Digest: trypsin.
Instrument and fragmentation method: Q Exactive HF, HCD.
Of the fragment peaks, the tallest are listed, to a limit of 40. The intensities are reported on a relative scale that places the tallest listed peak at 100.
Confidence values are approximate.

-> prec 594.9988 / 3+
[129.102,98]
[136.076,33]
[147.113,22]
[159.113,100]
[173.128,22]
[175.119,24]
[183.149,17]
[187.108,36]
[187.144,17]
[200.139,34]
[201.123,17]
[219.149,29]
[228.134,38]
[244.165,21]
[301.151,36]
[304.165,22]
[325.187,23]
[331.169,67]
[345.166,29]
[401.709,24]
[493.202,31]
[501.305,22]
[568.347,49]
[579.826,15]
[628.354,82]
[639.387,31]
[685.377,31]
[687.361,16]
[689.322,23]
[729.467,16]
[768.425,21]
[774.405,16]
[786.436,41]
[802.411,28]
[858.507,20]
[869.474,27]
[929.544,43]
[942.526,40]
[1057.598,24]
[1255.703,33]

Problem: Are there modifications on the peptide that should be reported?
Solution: No, there is none to report.

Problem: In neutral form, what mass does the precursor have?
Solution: Evaluating 3 × (m/z − 1.00728) gives 1781.975 Da.

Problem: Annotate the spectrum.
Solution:
m/z 175.119: y1 +R
m/z 729.467: y6
m/z 858.507: y7 +E
m/z 929.544: y8 +A
m/z 1057.598: y9 +Q
m/z 579.826: y10^2 +T
m/z 1255.703: y11 +P
m/z 628.354: y11^2
m/z 685.377: y12^2 +N
m/z 187.108: b2 +SV
m/z 301.151: b3 +N
m/z 159.113: a2
m/z 325.187: int LNP

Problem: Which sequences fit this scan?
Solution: SVNLNPTQAEVDKVLR
Confidence: 90%
Likely also present: VFGVGVEPSGLK (2+, m/z 594.83): y1 147.113, b3 304.165, y5 501.305, y8 786.436, y10 942.526